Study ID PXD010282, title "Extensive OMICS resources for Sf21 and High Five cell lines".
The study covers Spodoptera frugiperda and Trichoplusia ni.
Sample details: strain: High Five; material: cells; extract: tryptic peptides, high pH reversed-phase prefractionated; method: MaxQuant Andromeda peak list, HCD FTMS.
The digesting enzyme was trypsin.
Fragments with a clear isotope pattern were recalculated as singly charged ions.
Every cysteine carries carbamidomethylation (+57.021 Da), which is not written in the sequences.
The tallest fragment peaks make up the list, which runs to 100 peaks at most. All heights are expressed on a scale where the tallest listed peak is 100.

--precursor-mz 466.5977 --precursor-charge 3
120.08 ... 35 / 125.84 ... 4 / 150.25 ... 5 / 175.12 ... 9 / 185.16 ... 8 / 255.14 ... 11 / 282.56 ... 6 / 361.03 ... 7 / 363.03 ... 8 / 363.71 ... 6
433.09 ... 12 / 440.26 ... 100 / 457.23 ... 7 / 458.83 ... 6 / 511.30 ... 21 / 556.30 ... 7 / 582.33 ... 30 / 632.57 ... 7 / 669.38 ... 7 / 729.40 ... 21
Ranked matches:
- LVDDLLFAAPAPR (prob. 0.99)
Modified residues: none
Error: -0.1 ppm
Matched intensity: 78%
From protein: non-specific serine/threonine protein kinase (LOC113501668, A0A7E5WES3)
Location: 444-456
Taxon: Trichoplusia ni
Neutral mass: 1396.771 Da
What each peak is: {"y4": 440.26, "imm F": 120.08, "y6": 582.33, "y7": 729.40, "y5": 511.30, "y2-17": 255.14, "y1": 175.12, "a2": 185.16, "b5": 556.30, "b6": 669.38}